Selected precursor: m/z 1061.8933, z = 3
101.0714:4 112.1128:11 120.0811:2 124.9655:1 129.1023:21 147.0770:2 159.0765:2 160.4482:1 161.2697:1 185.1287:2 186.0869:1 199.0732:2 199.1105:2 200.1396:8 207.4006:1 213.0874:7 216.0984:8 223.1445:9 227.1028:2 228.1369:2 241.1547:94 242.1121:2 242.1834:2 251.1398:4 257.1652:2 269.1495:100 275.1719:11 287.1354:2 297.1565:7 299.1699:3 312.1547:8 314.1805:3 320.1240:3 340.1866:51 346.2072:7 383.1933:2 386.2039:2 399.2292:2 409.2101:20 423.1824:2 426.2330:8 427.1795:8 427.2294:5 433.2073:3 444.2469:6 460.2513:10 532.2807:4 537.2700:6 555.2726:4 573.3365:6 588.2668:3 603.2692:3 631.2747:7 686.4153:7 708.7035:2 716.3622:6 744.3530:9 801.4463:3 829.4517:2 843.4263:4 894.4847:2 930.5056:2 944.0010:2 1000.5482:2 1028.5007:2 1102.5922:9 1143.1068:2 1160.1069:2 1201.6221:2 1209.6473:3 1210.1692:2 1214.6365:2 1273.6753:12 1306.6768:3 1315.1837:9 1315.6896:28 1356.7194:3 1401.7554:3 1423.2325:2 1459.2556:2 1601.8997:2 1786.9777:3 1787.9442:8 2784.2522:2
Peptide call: [Delta:H(2)C(2)]-ELASQPDVDGFLVGGASLKPEFVDIINAKQ, uncertain, 40%
Labelled peaks: 269.1495 (b2); 241.1547 (a2); 340.1866 (b3); 1315.6896 (y25++ 13C); 409.2101 (b4-H2O); 1273.6753 (y11); 275.1719 (y2); 460.2513 (y4); 1315.1837 (y25++); 312.1547 (int. PDV); 216.0984 (int. SQ); 200.1396 (int. AK); 427.1795 (int. PDVD); 213.0874 (int. PD); 631.2747 (int. PDVDGF); 686.4153 (y6); 346.2072 (y3); 537.2700 (b5-H2O); 573.3365 (y5); 251.1398 (b2-H2O); 555.2726 (b5); 101.0714 (Q immonium); 1786.9777 (y17); 588.2668 (int. PEFVD); 314.1805 (int. NAK); 801.4463 (y7); 299.1699 (int. INA); 1401.7554 (y12); 320.1240 (int. DGF); 433.2073 (int. DGFL); 1306.6768 (y25-NH3++); 147.0770 (y1); 120.0811 (F immonium); 287.1354 (int. ASQ); 185.1287 (int. LA); 1601.8997 (y14); 159.0765 (int. AS); 227.1028 (int. PE); 186.0869 (int. NA)

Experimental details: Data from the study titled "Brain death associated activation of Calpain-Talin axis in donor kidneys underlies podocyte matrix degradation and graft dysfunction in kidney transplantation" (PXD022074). This one is from Homo sapiens. Digestion: trypsin. Instrument of acquisition: Q Exactive HF.